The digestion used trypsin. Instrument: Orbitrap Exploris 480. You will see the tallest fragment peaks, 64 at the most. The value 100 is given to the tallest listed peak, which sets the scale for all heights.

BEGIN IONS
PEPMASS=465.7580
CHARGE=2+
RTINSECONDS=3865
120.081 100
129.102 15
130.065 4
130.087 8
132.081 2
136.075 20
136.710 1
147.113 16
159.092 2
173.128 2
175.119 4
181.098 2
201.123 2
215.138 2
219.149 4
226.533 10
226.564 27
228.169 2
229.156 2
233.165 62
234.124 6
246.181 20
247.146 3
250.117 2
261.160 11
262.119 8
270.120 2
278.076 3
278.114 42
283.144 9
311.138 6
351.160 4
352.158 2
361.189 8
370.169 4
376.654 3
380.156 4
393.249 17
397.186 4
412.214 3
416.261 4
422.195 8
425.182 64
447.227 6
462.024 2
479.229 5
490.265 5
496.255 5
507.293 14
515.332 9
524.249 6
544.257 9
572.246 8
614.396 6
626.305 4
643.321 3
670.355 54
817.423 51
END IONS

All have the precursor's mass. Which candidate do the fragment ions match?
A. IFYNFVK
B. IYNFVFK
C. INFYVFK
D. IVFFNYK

A: IFYNFVK. Matching the b and y ions to the spectrum gives 7 for A, 3 for B, 3 for C and 3 for D.

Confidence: high, 99%
Fragment assignments:
m/z 120.08: imm F
m/z 425.18: int. FYN
m/z 233.17: a2
m/z 670.36: y5
m/z 817.42: y6
m/z 278.11: int. YN
m/z 246.18: y2
m/z 136.08: imm Y
m/z 393.25: y3
m/z 147.11: y1
m/z 129.10: y1-H2O
m/z 507.29: y4
m/z 261.16: b2
m/z 283.14: int. FY-CO
m/z 262.12: int. NF
m/z 130.09: y1-NH3
m/z 361.19: int. NFV
m/z 311.14: int. FY
m/z 524.25: int. YNFV
m/z 234.12: int. NF-CO
m/z 490.27: y4-NH3
m/z 219.15: int. FV-CO
m/z 247.15: int. FV
m/z 250.12: int. YN-CO
m/z 228.17: y2-H2O
m/z 229.16: y2-NH3